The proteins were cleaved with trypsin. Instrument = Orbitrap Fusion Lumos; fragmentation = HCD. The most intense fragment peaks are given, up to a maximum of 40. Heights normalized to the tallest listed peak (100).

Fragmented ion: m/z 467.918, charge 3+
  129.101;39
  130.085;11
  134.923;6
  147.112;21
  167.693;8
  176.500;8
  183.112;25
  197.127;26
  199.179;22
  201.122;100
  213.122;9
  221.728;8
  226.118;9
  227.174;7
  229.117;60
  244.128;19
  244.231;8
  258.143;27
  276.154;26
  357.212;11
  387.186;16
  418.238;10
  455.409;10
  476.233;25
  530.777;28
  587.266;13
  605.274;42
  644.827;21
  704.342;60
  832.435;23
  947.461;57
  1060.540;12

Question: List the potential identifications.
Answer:
* IDLLDKVEAEEK (confidence 0.99)

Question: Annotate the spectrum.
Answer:
y1 147.112
y2 276.154
y4 476.233
y5 605.274
y6 704.342
y7 832.435
y8 947.461
y9 1060.540
y9^2 530.777
y11^2 644.827
b2 229.117
y1-18 129.101
y1-17 130.085
y2-18 258.143
y3-18 387.186
y5-18 587.266
a2 201.122
LL-28 internal 199.179
LL internal 227.174
DK internal 244.128
LDK internal 357.212

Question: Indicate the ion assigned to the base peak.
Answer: For m/z 201.122, the assignment is a2: the first 2 residues (ID), charge 1+, minus CO.

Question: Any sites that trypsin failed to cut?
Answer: Yes; the enzyme missed 1, after K6.

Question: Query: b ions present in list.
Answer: b2.

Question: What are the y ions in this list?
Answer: y1, y2, y4, y5, y6, y7, y8, y9 and y11.